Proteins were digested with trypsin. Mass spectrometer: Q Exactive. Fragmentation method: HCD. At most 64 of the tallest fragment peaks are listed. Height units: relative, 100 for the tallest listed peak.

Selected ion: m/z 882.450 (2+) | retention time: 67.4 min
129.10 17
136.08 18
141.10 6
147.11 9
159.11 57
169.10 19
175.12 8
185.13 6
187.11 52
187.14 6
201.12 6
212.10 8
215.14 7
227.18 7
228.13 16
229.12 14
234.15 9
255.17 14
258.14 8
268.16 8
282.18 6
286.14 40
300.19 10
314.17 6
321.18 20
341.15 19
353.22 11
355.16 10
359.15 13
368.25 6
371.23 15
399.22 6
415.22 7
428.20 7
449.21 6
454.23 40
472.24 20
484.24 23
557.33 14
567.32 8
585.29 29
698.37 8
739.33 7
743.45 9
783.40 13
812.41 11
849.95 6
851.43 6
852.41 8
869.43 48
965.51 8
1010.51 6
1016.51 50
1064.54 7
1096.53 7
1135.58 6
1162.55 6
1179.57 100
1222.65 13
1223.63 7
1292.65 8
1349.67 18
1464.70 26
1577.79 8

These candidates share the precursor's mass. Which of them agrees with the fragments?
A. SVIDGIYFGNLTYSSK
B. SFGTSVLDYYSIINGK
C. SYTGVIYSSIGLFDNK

Pick A, SVIDGIYFGNLTYSSK. Count the b and y ions that match: 18 for A, 1 for B and 1 for C.

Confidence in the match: 99%
Ions assigned: y1-H2O+ = 129.10, Imm-Y = 136.08, y1+ = 147.11, a2+ = 159.11, b2-H2O+ = 169.10, b2+ = 187.11, internal-LT-CO = 187.14, internal-ID-CO = 201.12, internal-LT = 215.14, internal-NL = 228.13, internal-ID = 229.12, y2+ = 234.15, b3-H2O+ = 282.18, internal-IDG = 286.14, b3+ = 300.19, y3+ = 321.18, internal-IDGI = 399.22, b4+ = 415.22, internal-DGIY = 449.21, b5-H2O+ = 454.23, b5+ = 472.24, y4+ = 484.24, b6-H2O+ = 567.32, y5+ = 585.29, y6+ = 698.37, y7+ = 812.41, y8-H2O+ = 851.43, y8-NH3+ = 852.41, y8+ = 869.43, y9+ = 1016.51, y10-NH3+ = 1162.55, y10+ = 1179.57, y11+ = 1292.65, y12+ = 1349.67, y13+ = 1464.70, y14+ = 1577.79